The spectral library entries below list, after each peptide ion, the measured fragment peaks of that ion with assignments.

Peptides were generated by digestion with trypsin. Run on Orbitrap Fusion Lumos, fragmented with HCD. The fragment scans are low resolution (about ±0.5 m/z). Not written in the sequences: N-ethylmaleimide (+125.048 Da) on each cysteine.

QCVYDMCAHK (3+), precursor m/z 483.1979
```
136.07, 24 imm. Y
147.07, 5 y1
153.13, 5
201.07, 11
235.10, 12
246.08, 5
249.14, 8
251.15, 6
263.10, 6
266.17, 5
267.13, 10 y2-17
279.09, 8
284.05, 14 y2
287.07, 6
300.20, 12
312.05, 41
312.92, 5
338.99, 6 b2-18
340.18, 32
355.19, 10 y3
357.57, 31 y5(2+)
396.96, 6
411.13, 5
415.09, 16 y6(2+)
430.61, 4
437.92, 11 b3-18
439.20, 14
440.42, 6
455.09, 8
455.99, 9 b3
460.48, 7
465.27, 5
471.17, 15
474.35, 12
477.24, 100 prec-18(3+)
487.68, 10 y7-18(2+)
496.74, 69 y7(2+)
531.95, 8
532.97, 7
539.54, 5
546.15, 39 y8(2+)
573.99, 4
583.13, 58 y4
584.98, 8
588.15, 5
601.09, 10 b4-18
602.50, 6
650.84, 6
659.92, 7
679.78, 45
688.21, 4
689.07, 14
714.04, 39 y5
714.86, 5 y5+i
715.89, 39
717.01, 10
733.99, 6
811.08, 5
829.09, 47 y6
830.23, 5 y6+i
834.33, 5
852.21, 4
991.95, 20
992.75, 16
```
Estimated confidence: 99%

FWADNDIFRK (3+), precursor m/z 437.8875
```
120.07, 39 imm. F
120.96, 2
130.09, 2
132.12, 3
147.08, 4 y1
159.15, 9 imm. W
167.01, 3
170.05, 3
175.05, 27
175.91, 2
185.10, 3
187.03, 7
201.12, 2
215.06, 5
230.09, 4
233.04, 5
243.15, 2
251.98, 3
258.18, 2
261.04, 2
282.19, 4
288.23, 10
303.27, 4
306.12, 17 a2
307.08, 3
308.05, 4
322.23, 3
325.17, 6
334.11, 12 b2
353.13, 3
356.01, 3
364.21, 3
366.77, 6
383.18, 4
388.12, 2
396.68, 16 y6(2+)
401.41, 15
405.16, 2 b3
410.05, 3
416.03, 6
420.03, 10
429.14, 4
450.22, 20 y3
454.19, 15 y7(2+)
457.06, 5
480.41, 3
481.26, 5
489.81, 100 y8(2+)
501.43, 2
502.25, 19 b4-18
560.39, 3
563.19, 10 y4
574.03, 14
582.72, 46 y9(2+)
597.21, 2
615.30, 15
633.83, 2
678.12, 8
749.03, 4 b6
774.96, 2
792.31, 6 y6
889.99, 2
907.29, 9 y7
978.45, 6 y8
```
Estimated confidence: 99%

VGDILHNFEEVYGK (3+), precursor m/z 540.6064
```
135.96, 1
147.15, 1
157.10, 4 b2
185.17, 3
201.19, 2
204.14, 2
213.20, 2
229.14, 2
251.01, 1
272.04, 3 b3
286.08, 2
318.21, 2
357.11, 3 a4
358.26, 1
367.11, 3
434.68, 3
466.18, 3 y4
477.01, 2
484.24, 1
491.18, 1
498.03, 1
512.97, 1
523.20, 1
531.74, 3
534.72, 4 prec-18(3+)
536.01, 2
561.75, 7 y9(2+)
578.08, 1
595.29, 3 y5
618.29, 10 y10(2+) or b11-18(2+)
619.15, 2
623.10, 2
625.26, 2
626.16, 1
631.74, 2
665.97, 1
672.08, 3
674.79, 11 y11(2+)
689.64, 4
697.86, 2
723.41, 4 y12-18(2+)
724.29, 3
732.27, 27 y12(2+)
746.13, 2
751.68, 4
752.74, 2
759.92, 1
760.81, 100 y13(2+)
762.03, 2
797.19, 2
851.33, 1
852.33, 1
868.30, 7
871.02, 2
981.40, 2
985.20, 3
1122.30, 4 y9
1123.46, 1 y9+i
1154.24, 2
1155.33, 1
```
Estimated confidence: 99%

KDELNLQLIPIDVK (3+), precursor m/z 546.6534
```
147.07, 2 y1
187.11, 2
199.18, 3
201.13, 3
227.21, 2
229.14, 3
242.16, 4
246.15, 9 y2
286.13, 14 y5(2+)
286.84, 2
300.73, 2
326.19, 9
334.63, 3
342.65, 8 y6(2+)
357.32, 11 b6(2+)
361.16, 5 y3
365.74, 6
412.62, 6
421.21, 15 b7(2+)
425.18, 6
446.77, 2
454.20, 4
455.34, 7
463.62, 5
469.09, 7
477.69, 14 b8(2+)
486.04, 4 b4
519.97, 3 y9(2+)
524.13, 12
525.18, 3
538.00, 8
540.48, 4
553.21, 2 y5-18
571.11, 100 y5
572.20, 12 y5+i
583.09, 10 b5-17 or b10(2+)
600.14, 22 b5
601.31, 3 b5+i
635.03, 2
637.06, 3
651.12, 3
684.38, 26 y6
688.26, 3
695.92, 5
713.16, 14 b6
730.37, 5
750.21, 3
797.23, 30 y7
798.43, 5 y7+i
824.24, 4
841.32, 36 b7
847.28, 2
848.29, 2
864.38, 5
878.29, 2
892.32, 3
908.46, 4
925.28, 4 y8
926.27, 2 y8+i
937.38, 9 b8-17
954.28, 44 b8
955.50, 9
995.40, 2
1067.54, 7 b9
```
Estimated confidence: 99%

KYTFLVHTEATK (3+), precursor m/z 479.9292
```
129.12, 33 y1-18
130.05, 10
147.10, 19 y1
157.25, 6
175.11, 7
185.15, 16
186.16, 6
187.14, 6
213.14, 6
221.22, 7
223.12, 9
247.16, 9
249.09, 8
251.03, 12
343.65, 16 y6(2+)
351.13, 6
364.44, 13
373.96, 6
392.95, 9 b3 or y7(2+)
394.98, 7
412.10, 6
414.15, 7
430.20, 6 y4-18
444.20, 6
450.02, 8 y8(2+)
460.25, 41
461.90, 18
468.31, 22
470.55, 30
471.21, 17
474.12, 100 prec-18(3+)
474.86, 7
477.10, 16
477.79, 7
523.23, 12 y9(2+)
531.48, 7
540.09, 7 b4
545.12, 7
549.06, 20 y5
551.78, 8
573.66, 28 y10(2+)
617.11, 9
618.01, 13
633.42, 7
645.24, 9
646.58, 8
653.30, 8 b5
655.14, 38 y11(2+)
686.03, 23 y6
708.22, 41
724.39, 8
730.03, 7
731.23, 12
743.80, 7
744.68, 13
746.16, 32
747.39, 7
752.58, 6
775.25, 6
785.21, 17 y7
821.17, 10
845.31, 18
898.27, 10 y8
1045.47, 7 y9
```
Estimated confidence: 99%

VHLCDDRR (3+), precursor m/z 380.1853
```
110.00, 9 imm. H
114.99, 5
158.15, 3
166.10, 18 y2(2+)
175.14, 12 y1
209.18, 6 a2
215.06, 3
220.10, 5
222.94, 4
223.68, 56 y3(2+)
224.36, 4
237.12, 16 b2
246.14, 6
251.12, 8
263.13, 3
272.20, 3
277.11, 6
279.14, 5
281.20, 3
305.62, 3
312.48, 3
313.28, 3
314.26, 4
319.65, 3
328.09, 3
331.10, 5 y2
336.11, 2
342.07, 5
345.12, 19
347.26, 100 b5(2+) or y7(3+)
350.12, 4 b3
355.21, 4
361.14, 21
362.21, 12
369.14, 3
372.23, 4
374.20, 5
389.16, 2
395.21, 10 y5(2+)
396.82, 3
439.08, 2
442.19, 5
443.17, 3
444.19, 17
451.68, 76 y6(2+)
456.35, 3
461.06, 25
489.87, 4
502.96, 3
504.14, 3
511.25, 6
512.70, 24
515.15, 17
518.11, 3
520.22, 30 y7(2+)
532.05, 4
575.24, 3
586.25, 11
594.03, 8
646.01, 4
692.94, 3
708.98, 4
723.17, 3
772.21, 4
```
Estimated confidence: 99%